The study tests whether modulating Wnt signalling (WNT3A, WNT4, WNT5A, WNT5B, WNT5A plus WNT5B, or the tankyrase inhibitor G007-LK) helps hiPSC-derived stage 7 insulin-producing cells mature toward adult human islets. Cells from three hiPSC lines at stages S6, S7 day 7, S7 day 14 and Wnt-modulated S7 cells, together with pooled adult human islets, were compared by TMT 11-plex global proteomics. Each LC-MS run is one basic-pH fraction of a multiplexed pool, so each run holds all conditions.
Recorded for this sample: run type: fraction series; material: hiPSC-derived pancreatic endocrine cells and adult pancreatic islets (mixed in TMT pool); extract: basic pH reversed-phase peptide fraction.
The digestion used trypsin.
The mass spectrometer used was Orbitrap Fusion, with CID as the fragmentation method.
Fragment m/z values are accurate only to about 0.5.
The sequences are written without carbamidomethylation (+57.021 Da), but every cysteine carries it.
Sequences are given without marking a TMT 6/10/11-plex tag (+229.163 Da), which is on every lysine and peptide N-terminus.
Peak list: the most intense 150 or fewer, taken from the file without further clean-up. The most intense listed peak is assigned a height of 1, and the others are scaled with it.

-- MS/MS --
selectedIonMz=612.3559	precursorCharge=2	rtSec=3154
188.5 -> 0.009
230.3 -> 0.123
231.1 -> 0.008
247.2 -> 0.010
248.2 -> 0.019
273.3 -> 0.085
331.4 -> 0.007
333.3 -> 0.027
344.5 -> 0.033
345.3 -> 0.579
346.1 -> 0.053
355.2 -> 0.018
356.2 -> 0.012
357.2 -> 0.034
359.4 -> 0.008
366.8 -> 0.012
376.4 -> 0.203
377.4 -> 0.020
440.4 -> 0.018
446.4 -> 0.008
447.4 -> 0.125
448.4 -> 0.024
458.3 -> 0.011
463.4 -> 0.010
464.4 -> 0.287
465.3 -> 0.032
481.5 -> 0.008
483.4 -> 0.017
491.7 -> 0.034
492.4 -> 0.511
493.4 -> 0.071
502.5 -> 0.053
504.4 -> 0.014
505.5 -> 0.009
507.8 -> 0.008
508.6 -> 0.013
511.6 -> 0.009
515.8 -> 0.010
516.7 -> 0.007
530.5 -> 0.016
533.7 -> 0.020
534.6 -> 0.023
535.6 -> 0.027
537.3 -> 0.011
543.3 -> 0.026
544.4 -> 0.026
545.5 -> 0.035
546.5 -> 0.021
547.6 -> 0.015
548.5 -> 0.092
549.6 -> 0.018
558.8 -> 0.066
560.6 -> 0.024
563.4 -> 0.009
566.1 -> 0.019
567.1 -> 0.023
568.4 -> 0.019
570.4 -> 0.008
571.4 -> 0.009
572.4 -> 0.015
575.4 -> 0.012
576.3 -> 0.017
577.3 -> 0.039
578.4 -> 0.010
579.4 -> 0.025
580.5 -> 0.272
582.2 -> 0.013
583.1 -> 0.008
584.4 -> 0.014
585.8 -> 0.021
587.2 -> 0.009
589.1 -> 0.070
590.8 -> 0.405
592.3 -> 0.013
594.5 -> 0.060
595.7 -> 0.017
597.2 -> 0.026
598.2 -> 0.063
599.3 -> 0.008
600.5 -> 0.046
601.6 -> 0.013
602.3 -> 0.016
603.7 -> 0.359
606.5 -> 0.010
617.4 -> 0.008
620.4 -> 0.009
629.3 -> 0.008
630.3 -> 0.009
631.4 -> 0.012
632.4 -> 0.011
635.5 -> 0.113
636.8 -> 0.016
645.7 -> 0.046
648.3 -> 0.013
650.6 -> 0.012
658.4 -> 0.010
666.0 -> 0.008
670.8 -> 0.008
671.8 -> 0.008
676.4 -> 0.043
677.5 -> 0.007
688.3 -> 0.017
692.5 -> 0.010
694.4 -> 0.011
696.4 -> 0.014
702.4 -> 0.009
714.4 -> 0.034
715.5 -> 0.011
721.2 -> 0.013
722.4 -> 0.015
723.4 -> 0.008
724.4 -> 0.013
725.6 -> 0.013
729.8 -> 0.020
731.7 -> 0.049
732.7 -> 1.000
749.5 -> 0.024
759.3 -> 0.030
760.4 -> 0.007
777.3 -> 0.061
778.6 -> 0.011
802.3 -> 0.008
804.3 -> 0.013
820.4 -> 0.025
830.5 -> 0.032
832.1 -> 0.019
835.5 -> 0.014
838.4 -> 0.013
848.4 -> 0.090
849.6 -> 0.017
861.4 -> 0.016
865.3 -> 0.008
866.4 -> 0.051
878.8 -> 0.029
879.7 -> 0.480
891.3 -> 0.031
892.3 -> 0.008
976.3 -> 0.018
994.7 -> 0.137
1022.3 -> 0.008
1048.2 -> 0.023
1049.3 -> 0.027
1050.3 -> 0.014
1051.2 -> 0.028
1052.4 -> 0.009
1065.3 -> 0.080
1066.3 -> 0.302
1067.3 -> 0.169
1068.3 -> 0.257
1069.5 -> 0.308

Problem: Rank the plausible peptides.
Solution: DFPSTAK, firm, 99%

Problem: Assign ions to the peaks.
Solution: y5 (732.7); b1 (345.3); b2 (492.4); y6 (879.7); precursor-H2O²⁺ (603.7); a2 (464.4); y1 (376.4); y2 (447.4); y4 (635.5); y3 (548.5); b2 13C (493.4); b4 (676.4); b6-H2O (830.5); y2 13C (448.4); a5 (749.5); y1 13C (377.4); y3 13C (549.6); b4 13C (677.5)

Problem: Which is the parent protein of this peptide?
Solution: Developmental pluripotency-associated protein 4 (DPPA4, Q7L190), residues 131 to 137.

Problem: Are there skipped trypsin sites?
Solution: None were missed.